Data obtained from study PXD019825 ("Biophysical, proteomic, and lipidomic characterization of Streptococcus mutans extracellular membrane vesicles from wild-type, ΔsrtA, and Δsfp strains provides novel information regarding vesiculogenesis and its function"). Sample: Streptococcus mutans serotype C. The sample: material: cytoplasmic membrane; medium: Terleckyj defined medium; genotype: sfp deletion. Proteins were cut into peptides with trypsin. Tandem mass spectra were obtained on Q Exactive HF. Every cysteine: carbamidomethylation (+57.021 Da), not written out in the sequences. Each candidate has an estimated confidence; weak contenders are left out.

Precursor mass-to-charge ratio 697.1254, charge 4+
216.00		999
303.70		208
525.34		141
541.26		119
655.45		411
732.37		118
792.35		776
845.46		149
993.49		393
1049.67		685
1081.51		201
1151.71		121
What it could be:
1. ATFKDDNPVGQGYLETPPSIPLVAKK	0.60
Observed mass: 2784.472 Da
Peak labels: 655.45 y6; 1049.67 y10; 525.34 y10++; 792.35 b7